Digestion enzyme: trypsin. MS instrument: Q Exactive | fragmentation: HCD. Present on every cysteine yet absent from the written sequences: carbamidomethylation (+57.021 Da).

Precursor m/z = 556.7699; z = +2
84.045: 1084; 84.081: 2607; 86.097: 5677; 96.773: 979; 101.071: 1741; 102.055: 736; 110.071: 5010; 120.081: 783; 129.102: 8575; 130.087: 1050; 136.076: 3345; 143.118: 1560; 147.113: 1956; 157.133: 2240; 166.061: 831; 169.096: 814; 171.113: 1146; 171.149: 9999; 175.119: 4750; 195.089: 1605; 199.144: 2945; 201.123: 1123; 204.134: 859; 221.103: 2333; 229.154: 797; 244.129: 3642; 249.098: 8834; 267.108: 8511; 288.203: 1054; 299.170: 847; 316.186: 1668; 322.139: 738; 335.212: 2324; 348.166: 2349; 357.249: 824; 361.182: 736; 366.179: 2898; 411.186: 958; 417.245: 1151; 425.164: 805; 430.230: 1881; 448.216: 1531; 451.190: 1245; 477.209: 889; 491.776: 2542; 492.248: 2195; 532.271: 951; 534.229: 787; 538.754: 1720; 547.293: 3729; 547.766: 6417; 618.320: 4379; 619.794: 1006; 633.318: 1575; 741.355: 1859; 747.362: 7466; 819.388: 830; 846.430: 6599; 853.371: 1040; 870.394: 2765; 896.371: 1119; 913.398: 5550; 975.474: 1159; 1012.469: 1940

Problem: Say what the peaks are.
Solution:
m/z 175.119: y_1
m/z 361.182: y_3
m/z 448.216: y_4
m/z 618.320: y_6
m/z 747.362: y_7
m/z 846.430: y_8
m/z 492.248: y_9(2+)
m/z 267.108: b_2
m/z 366.179: b_3
m/z 249.098: b_2-H2O
m/z 348.166: b_3-H2O
m/z 477.209: b_4-H2O
m/z 534.229: b_5-H2O
m/z 102.055: a_1
m/z 547.766: prec-H2O(2+)
m/z 143.118: int(GL-CO)
m/z 171.113: int(GL)
m/z 201.123: int(LS)
m/z 84.045: imm(E-H2O)
m/z 86.097: imm(L/I)
m/z 110.071: imm(H)

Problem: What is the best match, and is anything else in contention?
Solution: EHVEGLSGER
Reliability: 99%

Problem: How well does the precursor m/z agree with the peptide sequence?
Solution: Theoretical m/z 556.7702; mass error -0.5 ppm.

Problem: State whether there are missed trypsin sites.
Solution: Missed cleavages: none.